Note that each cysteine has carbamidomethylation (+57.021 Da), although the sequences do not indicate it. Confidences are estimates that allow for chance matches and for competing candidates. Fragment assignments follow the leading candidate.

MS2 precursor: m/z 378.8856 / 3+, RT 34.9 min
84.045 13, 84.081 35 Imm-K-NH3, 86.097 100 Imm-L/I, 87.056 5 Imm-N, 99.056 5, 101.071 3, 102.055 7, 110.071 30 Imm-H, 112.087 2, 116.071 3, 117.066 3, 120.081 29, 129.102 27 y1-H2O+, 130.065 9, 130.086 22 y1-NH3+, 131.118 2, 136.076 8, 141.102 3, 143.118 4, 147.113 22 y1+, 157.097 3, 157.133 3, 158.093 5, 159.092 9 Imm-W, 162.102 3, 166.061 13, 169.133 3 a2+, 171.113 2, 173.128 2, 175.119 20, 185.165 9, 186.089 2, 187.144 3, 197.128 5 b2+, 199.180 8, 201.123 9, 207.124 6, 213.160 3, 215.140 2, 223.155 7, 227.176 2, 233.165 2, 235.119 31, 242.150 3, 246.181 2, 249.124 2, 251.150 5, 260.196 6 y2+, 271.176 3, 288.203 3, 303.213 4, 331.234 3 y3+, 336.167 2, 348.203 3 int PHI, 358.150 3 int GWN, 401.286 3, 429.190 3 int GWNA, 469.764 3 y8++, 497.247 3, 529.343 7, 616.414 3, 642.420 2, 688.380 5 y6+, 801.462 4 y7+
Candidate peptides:
#1 VPHIGWNALK | confident, 99%
Modifications: none
Chemical formula: C54H83N15O12
Bonds covered: 6 of 9
Observed mass: 1133.635 Da
Order taken from the database: V1-P2, G5-N7

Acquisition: For digestion, trypsin was used. Fragmentation type: HCD.